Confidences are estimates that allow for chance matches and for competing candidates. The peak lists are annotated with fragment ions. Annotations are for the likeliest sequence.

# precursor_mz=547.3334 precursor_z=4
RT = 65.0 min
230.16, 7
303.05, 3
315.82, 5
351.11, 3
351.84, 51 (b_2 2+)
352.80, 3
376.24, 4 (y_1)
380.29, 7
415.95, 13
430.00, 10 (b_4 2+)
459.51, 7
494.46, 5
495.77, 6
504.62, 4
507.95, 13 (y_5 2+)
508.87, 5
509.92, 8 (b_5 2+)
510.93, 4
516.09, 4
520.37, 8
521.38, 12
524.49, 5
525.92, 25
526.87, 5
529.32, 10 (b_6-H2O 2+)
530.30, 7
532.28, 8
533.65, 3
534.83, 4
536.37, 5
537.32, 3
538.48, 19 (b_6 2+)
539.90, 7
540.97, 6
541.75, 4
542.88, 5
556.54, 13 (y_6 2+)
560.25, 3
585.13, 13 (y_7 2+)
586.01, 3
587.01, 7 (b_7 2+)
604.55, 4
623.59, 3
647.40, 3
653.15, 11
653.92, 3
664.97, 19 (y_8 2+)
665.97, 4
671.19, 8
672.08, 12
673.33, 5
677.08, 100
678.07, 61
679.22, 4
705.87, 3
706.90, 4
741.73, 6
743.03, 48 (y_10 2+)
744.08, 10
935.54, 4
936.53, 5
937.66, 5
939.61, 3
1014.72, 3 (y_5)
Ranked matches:
- [+229.1629]-K[+229.1629]DGVC[+57.0215]GPPPSK[+229.1629]K[+229.1629] - high
PTMs: a TMT 6/10/11-plex tag on the N-terminus, a TMT 6/10/11-plex tag on K1, carbamidomethylation on C5, a TMT 6/10/11-plex tag on K11 and a TMT 6/10/11-plex tag on K12 | Intensity explained: 33% | Bonds covered: 6 of 11 | Protein's organism: Homo sapiens | Precursor neutral mass: 2185.304 Da

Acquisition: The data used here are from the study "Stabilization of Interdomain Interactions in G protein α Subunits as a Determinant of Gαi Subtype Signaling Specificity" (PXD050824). The sample is from Homo sapiens. The protein sample was treated with trypsin for digestion. Acquired on Orbitrap Fusion with CID. Expect fragment mass errors of up to 0.5 m/z.